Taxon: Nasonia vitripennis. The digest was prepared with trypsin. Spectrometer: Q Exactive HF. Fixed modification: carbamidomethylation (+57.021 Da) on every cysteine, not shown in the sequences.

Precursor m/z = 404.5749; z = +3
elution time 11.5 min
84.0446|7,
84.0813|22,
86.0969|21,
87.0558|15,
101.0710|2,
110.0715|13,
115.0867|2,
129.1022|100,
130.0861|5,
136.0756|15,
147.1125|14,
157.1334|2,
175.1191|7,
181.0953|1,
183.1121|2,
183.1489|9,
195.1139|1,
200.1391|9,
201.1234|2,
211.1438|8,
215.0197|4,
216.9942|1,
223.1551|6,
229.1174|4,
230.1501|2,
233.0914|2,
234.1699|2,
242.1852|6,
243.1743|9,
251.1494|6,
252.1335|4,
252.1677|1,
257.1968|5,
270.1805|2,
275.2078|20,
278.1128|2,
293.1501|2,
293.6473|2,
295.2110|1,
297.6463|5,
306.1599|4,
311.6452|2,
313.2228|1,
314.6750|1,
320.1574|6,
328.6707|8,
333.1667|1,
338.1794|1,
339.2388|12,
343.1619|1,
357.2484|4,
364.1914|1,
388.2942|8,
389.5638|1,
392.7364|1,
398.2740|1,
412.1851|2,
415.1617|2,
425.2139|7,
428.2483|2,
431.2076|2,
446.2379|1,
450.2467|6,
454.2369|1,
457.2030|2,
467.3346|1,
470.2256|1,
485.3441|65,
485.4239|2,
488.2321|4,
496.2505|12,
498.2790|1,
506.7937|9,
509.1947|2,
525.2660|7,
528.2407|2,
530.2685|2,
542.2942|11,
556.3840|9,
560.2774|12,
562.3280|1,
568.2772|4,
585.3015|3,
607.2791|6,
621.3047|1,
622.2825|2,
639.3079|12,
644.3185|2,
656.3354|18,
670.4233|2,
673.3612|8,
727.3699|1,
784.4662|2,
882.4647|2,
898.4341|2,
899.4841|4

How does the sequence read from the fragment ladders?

The precursor at m/z 404.5749 with charge 3+ has a neutral mass of 1210.703 Da.

y-ion series, C-terminus onward, starting at 19.018 (water plus a proton):
y1 147.1125: +128.0947 = K
y2 275.2078: +128.0953 = K
y3 388.2942: +113.0864 = L/I
y4 485.3441: +97.0499 = P
y5 556.3840: +71.0399 = A
y6 670.4233: +114.0393 = N
y7 784.4662: +114.0429 = N
y8 899.4841: +115.0179 = D
What remains between the final y ion and the whole peptide (MH+)? 312.23 = an unread stretch

b ladder, read from the N-terminal end, beginning with a proton (1.007):
b2 200.1391: +199.1318 = tentatively A + K, order unknown
b3 313.2228: +113.0837 = L/I
b4 428.2483: +115.0255 = D
b5 542.2942: +114.0459 = N
b6 656.3354: +114.0412 = N
b7 727.3699: +71.0345 = A

These steps get as far as [gap 199.1318]LDNNAPLKK, leaving the gaps open. Mass does not tell L from I, so L stands for either.

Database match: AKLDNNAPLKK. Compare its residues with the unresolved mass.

199.1318 = AK (calculated 199.132)
Peptide mass: 1210.703 Da (calculated).

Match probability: 0.99
Ion assignments: 84.0813 [Imm-K-NH3], 86.0969 [Imm-L/I], 87.0558 [Imm-N], 129.1022 [y1-H2O], 130.0861 [y1-NH3], 147.1125 [y1], 183.1121 [b2-NH3], 183.1489 [internal PL-CO], 200.1391 [b2], 201.1234 [internal LD-CO], 211.1438 [internal PL], 229.1174 [internal LD], 242.1852 [internal KL], 243.1743 [y4++], 257.1968 [y2-H2O], 270.1805 [y5-NH3++], 275.2078 [y2], 295.2110 [b3-H2O], 313.2228 [b3], 320.1574 [b6-NH3++], 328.6707 [b6++], 339.2388 [internal PLK], 343.1619 [internal LDN], 364.1914 [b7++], 388.2942 [y3], 392.7364 [y7++], 428.2483 [b4], 450.2467 [y8++], 457.2030 [internal LDNN], 467.3346 [y4-H2O], 485.3441 [y4], 498.2790 [y9-NH3++], 506.7937 [y9++], 525.2660 [b5-NH3], 542.2942 [b5], 556.3840 [y5], 562.3280 [y10-NH3++], 639.3079 [b6-NH3], 656.3354 [b6], 670.4233 [y6], 727.3699 [b7], 784.4662 [y7], 882.4647 [y8-NH3], 899.4841 [y8]